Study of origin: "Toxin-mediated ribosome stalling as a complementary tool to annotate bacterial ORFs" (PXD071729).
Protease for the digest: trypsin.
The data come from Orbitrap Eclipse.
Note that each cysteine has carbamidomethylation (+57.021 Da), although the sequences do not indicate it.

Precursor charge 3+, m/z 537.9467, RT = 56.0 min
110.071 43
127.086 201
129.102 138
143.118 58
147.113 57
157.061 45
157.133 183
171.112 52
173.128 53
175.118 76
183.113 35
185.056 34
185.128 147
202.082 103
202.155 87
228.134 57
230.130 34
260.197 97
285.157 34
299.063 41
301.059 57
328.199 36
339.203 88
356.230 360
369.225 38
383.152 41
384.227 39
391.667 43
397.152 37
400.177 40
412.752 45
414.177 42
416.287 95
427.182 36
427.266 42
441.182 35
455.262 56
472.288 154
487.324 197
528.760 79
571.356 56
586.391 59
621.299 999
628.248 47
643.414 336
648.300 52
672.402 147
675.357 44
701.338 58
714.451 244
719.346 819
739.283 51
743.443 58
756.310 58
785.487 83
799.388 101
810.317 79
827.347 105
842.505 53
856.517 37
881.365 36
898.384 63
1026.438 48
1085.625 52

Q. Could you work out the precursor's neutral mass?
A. 1610.818 Da, where the mass equals 3 times (m/z − 1.00728).

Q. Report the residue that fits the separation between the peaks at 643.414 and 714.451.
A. Peak-to-peak difference 71.037; matches alanine (A), residue mass 71.037.

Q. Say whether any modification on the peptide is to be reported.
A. No, none to report.

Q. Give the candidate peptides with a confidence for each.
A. SNMGHTQAAAGVAGVIK [confident, 99%]

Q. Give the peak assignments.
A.
- 110.071: imm H
- 129.102: y1-H2O+
- 147.113: y1+
- 185.056: b2-NH3+
- 202.082: b2+
- 228.134: int AGV
- 260.197: y2+
- 285.157: int GVAG
- 414.177: b8++
- 416.287: y4+
- 441.182: b9-NH3++
- 487.324: y5+
- 586.391: y6+
- 628.248: b6+
- 643.414: y7+
- 714.451: y8+
- 739.283: b7-NH3+
- 756.310: b7+
- 785.487: y9+
- 810.317: b8-NH3+
- 827.347: b8+
- 856.517: y10+
- 881.365: b9-NH3+
- 898.384: b9+
- 1026.438: b11+
- 1085.625: y12+